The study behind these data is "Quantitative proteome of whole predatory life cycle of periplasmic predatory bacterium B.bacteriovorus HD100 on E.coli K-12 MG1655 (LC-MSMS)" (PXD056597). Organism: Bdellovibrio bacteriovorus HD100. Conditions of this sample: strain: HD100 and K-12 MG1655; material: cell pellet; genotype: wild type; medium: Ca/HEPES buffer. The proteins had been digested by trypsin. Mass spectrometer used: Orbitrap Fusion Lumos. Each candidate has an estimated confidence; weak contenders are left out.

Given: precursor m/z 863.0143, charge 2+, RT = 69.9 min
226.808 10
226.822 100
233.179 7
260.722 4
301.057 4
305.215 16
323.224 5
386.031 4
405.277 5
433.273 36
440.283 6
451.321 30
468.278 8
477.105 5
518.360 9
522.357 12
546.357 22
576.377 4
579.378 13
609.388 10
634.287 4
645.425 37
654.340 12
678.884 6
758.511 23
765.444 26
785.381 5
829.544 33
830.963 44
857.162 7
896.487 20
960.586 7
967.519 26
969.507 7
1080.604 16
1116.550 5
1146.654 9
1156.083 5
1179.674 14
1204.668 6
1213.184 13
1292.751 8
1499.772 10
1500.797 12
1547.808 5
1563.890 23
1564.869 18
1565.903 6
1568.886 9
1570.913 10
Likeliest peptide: (tmtpro)-QIVIAMGEGAK(tmtpro), high
PTMs: a TMTpro tag on the N-terminus and a TMTpro tag on K11
Formula: C64[13C]14H135N15[15N]4O21S
Calculated monoisotopic mass: 1724.0152 Da
Precursor mass error: -0.7 ppm
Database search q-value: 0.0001
Protein match: Alkyl hydroperoxide reductase, subunit F (ahpF, Q6MK91)
Location: 498-508
Measured neutral mass: 1724.014 Da
Residues the ladder does not order: G7-E8
Peak labels:
451.321	y1
522.357	y2
579.378	y3
765.444	y5
896.487	y6
967.519	y7
1080.604	y8
1179.674	y9
1292.751	y10
433.273	b1
546.357	b2
645.425	b3
758.511	b4
829.544	b5
960.586	b6
1146.654	b8
405.277	a1
518.360	a2
305.215	tag ion